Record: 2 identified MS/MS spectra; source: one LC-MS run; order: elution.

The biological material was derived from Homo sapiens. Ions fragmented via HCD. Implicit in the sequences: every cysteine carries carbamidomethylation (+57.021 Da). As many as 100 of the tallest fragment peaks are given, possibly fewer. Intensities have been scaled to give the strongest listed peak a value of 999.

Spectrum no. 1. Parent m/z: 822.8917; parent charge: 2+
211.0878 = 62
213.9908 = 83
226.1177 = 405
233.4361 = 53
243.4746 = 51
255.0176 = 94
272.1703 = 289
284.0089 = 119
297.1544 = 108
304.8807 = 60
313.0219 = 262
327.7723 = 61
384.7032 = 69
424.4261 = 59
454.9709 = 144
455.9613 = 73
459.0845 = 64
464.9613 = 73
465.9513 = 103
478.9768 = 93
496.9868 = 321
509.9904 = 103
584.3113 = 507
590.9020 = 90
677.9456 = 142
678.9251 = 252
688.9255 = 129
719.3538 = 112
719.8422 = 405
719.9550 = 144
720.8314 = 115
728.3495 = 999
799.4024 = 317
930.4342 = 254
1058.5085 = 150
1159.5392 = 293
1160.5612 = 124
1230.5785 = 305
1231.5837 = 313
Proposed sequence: STPQATQMNTPSQPR picked at isotope +1 (90%)
Chemical formula: C66H110N22O25S
Bonds covered: 8 of 14
What each peak is:
y2+ +PR	272.1703
y5+ +PSQ	584.3113
y7+ +NT	799.4024
y8+ +M	930.4342
y9+ +Q	1058.5085
y10+ +T	1159.5392
y11+ +A	1230.5785
y13++ +PQ	728.3495
y13-H2O++	719.3538
y13-NH3++	719.8422
PQ internal	226.1177
PQA internal	297.1544
y11+ isotope	1231.5837

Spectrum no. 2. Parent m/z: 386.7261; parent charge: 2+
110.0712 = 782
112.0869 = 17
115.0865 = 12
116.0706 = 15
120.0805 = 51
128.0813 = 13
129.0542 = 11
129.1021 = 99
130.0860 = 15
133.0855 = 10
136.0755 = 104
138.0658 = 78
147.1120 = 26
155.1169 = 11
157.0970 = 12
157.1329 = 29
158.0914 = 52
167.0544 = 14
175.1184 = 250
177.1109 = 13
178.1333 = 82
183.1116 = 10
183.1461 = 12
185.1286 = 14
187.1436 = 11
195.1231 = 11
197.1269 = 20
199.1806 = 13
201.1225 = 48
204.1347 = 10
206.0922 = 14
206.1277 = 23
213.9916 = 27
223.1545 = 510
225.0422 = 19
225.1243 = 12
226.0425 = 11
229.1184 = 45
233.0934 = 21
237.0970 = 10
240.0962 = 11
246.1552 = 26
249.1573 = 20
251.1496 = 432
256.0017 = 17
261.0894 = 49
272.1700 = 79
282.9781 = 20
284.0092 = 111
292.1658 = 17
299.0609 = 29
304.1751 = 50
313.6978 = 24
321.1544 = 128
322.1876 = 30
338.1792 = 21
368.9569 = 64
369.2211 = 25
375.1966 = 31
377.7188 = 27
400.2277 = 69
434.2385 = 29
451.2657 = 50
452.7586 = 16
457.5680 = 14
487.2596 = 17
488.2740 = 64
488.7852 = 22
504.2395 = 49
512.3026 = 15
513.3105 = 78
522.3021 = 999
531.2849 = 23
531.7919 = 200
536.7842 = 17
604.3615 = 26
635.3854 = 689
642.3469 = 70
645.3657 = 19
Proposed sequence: HLALYR (98%)
Chemical formula: C36H57N11O8
Bonds covered: 5 of 5
What each peak is:
y1+ +R	175.1184
y2+ +Y	338.1792
y3+ +L	451.2657
y4+ +A	522.3021
y5+ +L	635.3854
b2+ +HL	251.1496
b3+ +A	322.1876
y1-NH3+	158.0914
y2-NH3+	321.1544
y3-NH3+	434.2385
b3-H2O+	304.1751
a2+	223.1545
parent-H2O++	377.7188
LA-CO internal	157.1329
LA internal	185.1286
immonium H	110.0712
immonium R-NH3	112.0869
immonium Y	136.0755